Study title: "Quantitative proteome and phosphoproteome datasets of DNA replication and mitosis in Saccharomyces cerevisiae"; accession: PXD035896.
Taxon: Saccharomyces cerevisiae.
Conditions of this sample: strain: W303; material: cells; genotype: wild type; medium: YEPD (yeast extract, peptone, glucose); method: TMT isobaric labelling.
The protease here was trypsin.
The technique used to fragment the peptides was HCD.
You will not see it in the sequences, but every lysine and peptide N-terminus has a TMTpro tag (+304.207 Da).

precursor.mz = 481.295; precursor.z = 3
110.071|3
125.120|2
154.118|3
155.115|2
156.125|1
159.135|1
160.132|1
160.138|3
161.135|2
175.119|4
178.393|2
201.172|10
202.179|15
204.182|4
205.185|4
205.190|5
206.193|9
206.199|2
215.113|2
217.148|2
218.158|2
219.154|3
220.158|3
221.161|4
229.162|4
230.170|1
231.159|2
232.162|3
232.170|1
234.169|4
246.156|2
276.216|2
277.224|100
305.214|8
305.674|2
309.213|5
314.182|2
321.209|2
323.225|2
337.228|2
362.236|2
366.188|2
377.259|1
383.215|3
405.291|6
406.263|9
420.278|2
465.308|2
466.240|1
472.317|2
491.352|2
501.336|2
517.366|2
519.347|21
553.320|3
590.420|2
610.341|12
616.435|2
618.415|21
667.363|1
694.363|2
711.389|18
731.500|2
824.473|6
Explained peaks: 110.071 Imm-H, 175.119 y1, 246.156 y2, 305.214 cleaved tag, 305.674 y6^2+, 366.188 y3-17, 383.215 y3, 406.263 b1, 491.352 a2, 501.336 b2-18, 519.347 b2, 553.320 y5, 590.420 a3, 610.341 y6, 618.415 b3, 694.363 y7-17, 711.389 y7, 731.500 b4, 824.473 y8
ID: TIVITGGIHAR
ID confidence: 0.90
PTMs: only the fixed ones; Calculated mass: 1440.8737 Da; Share of listed intensity explained: 35%; Source protein: Inactive metallocarboxypeptidase ECM14 (ECM14, P38836); Protein positions: 174-184; Neutral mass: 1440.863 Da; Stretches of unproven order: G7-I8